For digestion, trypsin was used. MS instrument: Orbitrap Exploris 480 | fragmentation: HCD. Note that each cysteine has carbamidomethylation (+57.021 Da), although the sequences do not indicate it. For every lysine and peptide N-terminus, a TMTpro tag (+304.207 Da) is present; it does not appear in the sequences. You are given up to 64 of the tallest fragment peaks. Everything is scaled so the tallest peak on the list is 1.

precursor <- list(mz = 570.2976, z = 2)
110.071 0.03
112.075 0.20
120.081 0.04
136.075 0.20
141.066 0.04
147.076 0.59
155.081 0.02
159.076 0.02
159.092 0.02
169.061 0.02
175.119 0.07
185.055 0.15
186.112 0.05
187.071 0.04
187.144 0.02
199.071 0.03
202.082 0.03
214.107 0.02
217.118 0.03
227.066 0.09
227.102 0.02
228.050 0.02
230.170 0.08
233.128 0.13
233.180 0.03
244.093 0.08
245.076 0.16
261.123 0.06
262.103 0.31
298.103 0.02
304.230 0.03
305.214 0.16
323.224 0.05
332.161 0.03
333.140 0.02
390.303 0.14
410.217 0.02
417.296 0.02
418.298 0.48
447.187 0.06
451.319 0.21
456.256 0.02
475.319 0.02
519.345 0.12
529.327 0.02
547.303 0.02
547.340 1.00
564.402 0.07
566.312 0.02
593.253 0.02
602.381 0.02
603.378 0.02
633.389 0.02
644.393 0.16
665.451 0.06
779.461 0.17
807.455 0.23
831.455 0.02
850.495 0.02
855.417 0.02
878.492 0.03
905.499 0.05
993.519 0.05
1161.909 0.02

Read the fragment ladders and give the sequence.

The precursor, m/z 570.2976 with charge state 2+, has neutral mass 1138.581 Da.

y series, read from the C-terminus, starting from water plus a proton (19.018):
y1 147.076: +128.058 = Q
y2 262.103: +115.027 = D
y3 333.140: +71.037 = A
y5 593.253: +260.113 = a gap that could be L/I + M(+15.99), or P + Y
Spacing between the final y ion and MH+: 546.33 = a gap that could be E + L/I, after taking off the terminal +304.21

The b-ion series, read from the N-terminus, with a start of 1.007 (one proton):
b1 418.298: +417.291 = L/I with the terminal +304.21
b2 547.340: +129.042 = E
b3 644.393: +97.053 = P
b4 807.455: +163.062 = Y
b5 878.492: +71.037 = A
b6 993.519: +115.027 = D
Gap between the last b ion and the whole peptide (MH+, less water): 128.06 = Q

The assignment is LEPYADQ, and calculation gives its mass as 1138.583 Da. These steps cannot tell L from I.

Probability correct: 0.98
Peak labels:
136.075 → immonium Y
147.076 → y1
159.076 → internal-AD-28
187.071 → internal-AD
227.102 → internal-EP
233.128 → internal-PY-28
244.093 → y2-18
245.076 → y2-17
261.123 → internal-PY
262.103 → y2
305.214 → cleaved tag
332.161 → internal-PYA
333.140 → y3
390.303 → a1
418.298 → b1
447.187 → internal-PYAD
519.345 → a2
529.327 → b2-18
547.340 → b2
593.253 → y5
644.393 → b3
779.461 → a4
807.455 → b4
850.495 → a5
878.492 → b5
993.519 → b6